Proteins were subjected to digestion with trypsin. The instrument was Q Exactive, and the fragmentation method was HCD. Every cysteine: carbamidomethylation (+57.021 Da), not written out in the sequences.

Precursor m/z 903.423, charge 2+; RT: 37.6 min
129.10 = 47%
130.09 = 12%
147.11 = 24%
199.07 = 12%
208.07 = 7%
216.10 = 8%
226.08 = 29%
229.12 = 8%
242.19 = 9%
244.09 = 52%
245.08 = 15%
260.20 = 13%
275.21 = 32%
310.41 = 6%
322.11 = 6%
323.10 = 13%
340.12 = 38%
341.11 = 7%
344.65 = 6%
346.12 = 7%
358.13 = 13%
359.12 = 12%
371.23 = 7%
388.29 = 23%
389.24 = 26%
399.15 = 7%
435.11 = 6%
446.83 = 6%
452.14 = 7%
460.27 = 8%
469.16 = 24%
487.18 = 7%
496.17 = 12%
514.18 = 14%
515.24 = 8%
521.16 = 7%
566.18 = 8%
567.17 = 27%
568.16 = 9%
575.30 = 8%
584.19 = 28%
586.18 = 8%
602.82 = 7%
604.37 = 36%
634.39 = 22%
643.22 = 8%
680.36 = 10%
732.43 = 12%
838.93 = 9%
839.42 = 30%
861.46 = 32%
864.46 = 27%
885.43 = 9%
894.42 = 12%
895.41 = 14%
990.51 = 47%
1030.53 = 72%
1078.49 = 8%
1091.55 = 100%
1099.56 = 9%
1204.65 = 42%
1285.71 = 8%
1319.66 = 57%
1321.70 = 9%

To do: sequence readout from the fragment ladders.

The neutral mass of the precursor (m/z 903.423, 2+) is 1804.831 Da.

Stepping through the y ions from the C-terminus, beginning from water plus a proton (19.018):
y1 147.11: +128.09 = K
y2 275.21: +128.10 = K
y3 388.29: +113.08 = L/I
y5 604.37: +216.08 = possibly D + T, or E + S (order not shown)
y6 732.43: +128.06 = Q
y7 861.46: +129.03 = E
y8 990.51: +129.05 = E
y9 1091.55: +101.04 = T
y10 1204.65: +113.10 = L/I
y11 1319.66: +115.01 = D
From the final y ion to the whole peptide (MH+): 486.18 = unidentified residues

For the b series, read from the N-terminus and start from a proton (1.007):
b2 244.09: +243.08 = possibly D + Q, or E + N, or G + W (order not shown)
b3 358.13: +114.04 = N
b4 487.18: +129.05 = E

Reading, N- to C-terminus: [243.08 Da]NEDLTEEQ[216.08 Da]LKK (unresolved stretches are given as masses). Read L as L or I.

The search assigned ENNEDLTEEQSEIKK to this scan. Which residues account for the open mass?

EN accounts for the 243.08 gap (calc. 243.086).
SE accounts for the 216.08 gap (calc. 216.075).
Peptide mass: 1804.833 Da (calculated).

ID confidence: 0.99
Peak assignments:
m/z 147.11: y1+ +K
m/z 275.21: y2+ +K
m/z 388.29: y3+ +I
m/z 604.37: y5+ +SE
m/z 732.43: y6+ +Q
m/z 861.46: y7+ +E
m/z 990.51: y8+ +E
m/z 1091.55: y9+ +T
m/z 1204.65: y10+ +L
m/z 602.82: y10++
m/z 1319.66: y11+ +D
m/z 244.09: b2+ +EN
m/z 358.13: b3+ +N
m/z 487.18: b4+ +E
m/z 129.10: y1-H2O+
m/z 130.09: y1-NH3+
m/z 226.08: b2-H2O+
m/z 340.12: b3-H2O+
m/z 341.11: b3-NH3+
m/z 469.16: b4-H2O+
m/z 584.19: b5-H2O+
m/z 216.10: a2+
m/z 894.42: parent-H2O++
m/z 229.12: internal-DL
m/z 242.19: internal-IK
m/z 245.08: internal-ED
m/z 359.12: internal-NED
m/z 371.23: internal-EIK